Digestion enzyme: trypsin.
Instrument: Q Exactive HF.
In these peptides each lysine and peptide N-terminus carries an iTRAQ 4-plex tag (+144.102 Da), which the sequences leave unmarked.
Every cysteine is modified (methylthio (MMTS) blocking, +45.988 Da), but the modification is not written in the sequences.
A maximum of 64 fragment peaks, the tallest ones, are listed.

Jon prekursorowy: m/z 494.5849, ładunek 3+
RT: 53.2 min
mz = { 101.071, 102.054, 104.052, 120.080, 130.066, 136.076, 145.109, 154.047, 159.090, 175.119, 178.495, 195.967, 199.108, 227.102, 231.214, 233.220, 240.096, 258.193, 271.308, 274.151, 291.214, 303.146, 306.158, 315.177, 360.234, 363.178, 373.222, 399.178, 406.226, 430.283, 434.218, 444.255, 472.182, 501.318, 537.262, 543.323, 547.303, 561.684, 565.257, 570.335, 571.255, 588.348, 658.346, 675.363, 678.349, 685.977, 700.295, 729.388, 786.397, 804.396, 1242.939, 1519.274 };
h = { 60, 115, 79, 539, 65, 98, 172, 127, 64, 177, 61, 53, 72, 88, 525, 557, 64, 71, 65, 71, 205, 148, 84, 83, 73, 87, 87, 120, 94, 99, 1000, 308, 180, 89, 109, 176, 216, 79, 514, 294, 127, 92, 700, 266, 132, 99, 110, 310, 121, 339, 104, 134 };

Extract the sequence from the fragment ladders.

With a charge of 3+, the precursor at m/z 494.5849 amounts to 1480.733 Da as a neutral molecule.

y series, C-terminal residue first, counted from water plus a proton (19.018):
y1 175.119: +156.101 = R
y2 306.158: +131.039 = M
y4 547.303: +241.145 = a gap that could be L/I + Q
y5 675.363: +128.060 = Q
y6 804.396: +129.033 = E
Beyond the last y ion, up to the whole peptide (MH+): 677.34 = an open gap

Reading the b ions from the N-terminus, with a proton (1.007) as the start:
b2 363.178: +362.171 = a gap that could be A + M(+15.99), or M + S, after taking off the terminal +144.10
b3 434.218: +71.040 = A
b4 565.257: +131.039 = M
b5 678.349: +113.092 = L/I

Sequence with mass gaps: {362.171}AMLEQ{241.145}MR. L = Leu or Ile.

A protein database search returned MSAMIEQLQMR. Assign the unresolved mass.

362.171: (itraq4)-MS, 362.175 by calculation
241.145: LQ, 241.143 by calculation
Its calculated mass is 1480.732 Da, and the precursor gives 1480.733.

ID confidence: 99%
Fragment matches: 101.071 [Q immonium], 102.054 [E immonium], 104.052 [M immonium], 145.109 [tag ion], 175.119 [y_1], 274.151 [y_4^2], 306.158 [y_2], 363.178 [b_2], 406.226 [a_3], 434.218 [b_3], 537.262 [a_4], 547.303 [y_4], 565.257 [b_4], 658.346 [y_5-17], 675.363 [y_5], 678.349 [b_5], 786.397 [y_6-18], 804.396 [y_6]